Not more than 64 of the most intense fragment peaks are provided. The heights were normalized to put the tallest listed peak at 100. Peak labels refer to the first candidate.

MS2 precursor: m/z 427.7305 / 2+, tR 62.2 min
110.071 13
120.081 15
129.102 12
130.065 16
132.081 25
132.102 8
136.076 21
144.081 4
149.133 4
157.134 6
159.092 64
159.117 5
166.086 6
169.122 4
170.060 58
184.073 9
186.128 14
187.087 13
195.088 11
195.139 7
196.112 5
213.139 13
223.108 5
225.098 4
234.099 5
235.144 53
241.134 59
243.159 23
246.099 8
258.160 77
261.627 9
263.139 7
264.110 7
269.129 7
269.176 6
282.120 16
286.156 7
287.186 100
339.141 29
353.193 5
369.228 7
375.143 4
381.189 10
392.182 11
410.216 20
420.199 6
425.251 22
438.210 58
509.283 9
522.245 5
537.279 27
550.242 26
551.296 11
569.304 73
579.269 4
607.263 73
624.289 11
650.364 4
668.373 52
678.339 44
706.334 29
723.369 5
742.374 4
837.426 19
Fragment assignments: 110.071 (Imm-H); 132.102 (y1); 159.092 (Imm-W); 258.160 (a2); 264.110 (internal-GSH-H2O); 282.120 (internal-GSH); 286.156 (b2); 339.141 (internal-GSHG); 381.189 (internal-VGSH); 425.251 (y4); 551.296 (y6-H2O); 569.304 (y6); 624.289 (b6); 650.364 (y7-H2O); 668.373 (y7)
ID: WVGSHGVL
Est. probability: 99%
Other possibilities: none
Calculated monoisotopic mass: 853.4446 Da
Error: +2.1 ppm
Share of listed intensity explained: 31%
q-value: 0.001
Source protein: Thyroid receptor-interacting protein 6 (TRIP6, Q15654)
Location: 68-75
Order not shown by the fragments: G3-S4, H5-G6

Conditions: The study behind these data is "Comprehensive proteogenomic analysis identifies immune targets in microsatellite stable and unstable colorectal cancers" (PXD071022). Organism: Homo sapiens. Sample conditions: material: primary tumor tissue (colon); clinical group: colorectal adenocarcinoma; extract: HLA class I peptides (W6/32 immunoprecipitation). Take into account that no protease digestion was applied to these peptides. Instrument: Orbitrap Ascend.